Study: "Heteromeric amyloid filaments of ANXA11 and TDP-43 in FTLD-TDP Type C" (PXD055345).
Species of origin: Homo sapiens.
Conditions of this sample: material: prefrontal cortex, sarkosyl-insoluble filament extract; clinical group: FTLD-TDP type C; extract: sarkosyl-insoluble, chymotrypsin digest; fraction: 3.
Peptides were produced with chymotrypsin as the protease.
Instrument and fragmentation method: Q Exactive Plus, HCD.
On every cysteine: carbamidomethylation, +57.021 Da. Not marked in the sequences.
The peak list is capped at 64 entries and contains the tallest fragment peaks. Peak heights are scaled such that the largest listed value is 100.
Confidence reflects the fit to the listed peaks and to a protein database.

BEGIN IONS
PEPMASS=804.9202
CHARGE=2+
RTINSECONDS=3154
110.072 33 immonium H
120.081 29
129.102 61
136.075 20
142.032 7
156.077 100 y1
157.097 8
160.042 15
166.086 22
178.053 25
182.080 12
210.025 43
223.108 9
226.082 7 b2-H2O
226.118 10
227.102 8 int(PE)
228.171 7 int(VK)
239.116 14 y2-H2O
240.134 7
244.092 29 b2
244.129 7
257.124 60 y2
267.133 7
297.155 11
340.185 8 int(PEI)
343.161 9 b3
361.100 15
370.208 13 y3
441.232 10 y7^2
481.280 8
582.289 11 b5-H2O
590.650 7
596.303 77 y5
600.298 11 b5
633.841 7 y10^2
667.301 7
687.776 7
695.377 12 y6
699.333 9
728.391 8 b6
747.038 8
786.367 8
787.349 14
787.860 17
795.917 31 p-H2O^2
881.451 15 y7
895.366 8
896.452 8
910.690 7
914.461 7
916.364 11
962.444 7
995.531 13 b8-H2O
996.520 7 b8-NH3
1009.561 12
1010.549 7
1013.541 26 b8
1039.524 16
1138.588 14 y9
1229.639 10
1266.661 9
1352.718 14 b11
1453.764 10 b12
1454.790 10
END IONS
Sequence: ENVKEKWVPEITH, high, 99%
Mods: none | Formula: C73H113N19O22 | Intensity explained: 53% | Bonds covered: 10 of 12 | Protein's organism: Homo sapiens | Observed mass: 1607.826 Da | Order not shown by the fragments: E1-N2, P9-E10